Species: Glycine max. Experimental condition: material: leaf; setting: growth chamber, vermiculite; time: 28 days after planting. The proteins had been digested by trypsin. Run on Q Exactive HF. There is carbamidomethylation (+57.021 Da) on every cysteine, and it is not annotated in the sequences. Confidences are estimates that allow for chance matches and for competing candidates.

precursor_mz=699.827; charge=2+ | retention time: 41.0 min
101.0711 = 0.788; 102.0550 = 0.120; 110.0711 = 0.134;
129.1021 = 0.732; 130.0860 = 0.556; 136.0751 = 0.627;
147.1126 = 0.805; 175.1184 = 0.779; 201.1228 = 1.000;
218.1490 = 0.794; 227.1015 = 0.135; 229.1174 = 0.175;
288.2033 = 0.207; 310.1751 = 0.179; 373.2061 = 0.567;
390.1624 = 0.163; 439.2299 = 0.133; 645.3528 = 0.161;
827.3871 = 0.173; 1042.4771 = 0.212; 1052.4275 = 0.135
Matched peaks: 101.0711 is immonium Q; 102.0550 is immonium E; 110.0711 is immonium H; 129.1021 is y1-H2O; 130.0860 is y1-NH3; 147.1126 is y1; 201.1228 is a2; 218.1490 is y2; 229.1174 is b2; 827.3871 is y7; 1042.4771 is y9
Peptide call: DLQSQHDEVEAK - 90%
Molecular formula: C57H91N17O24; Bonds covered: 5 of 11; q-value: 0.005; Stretches of unproven order: D1-L2, S4-Q5, H6-E10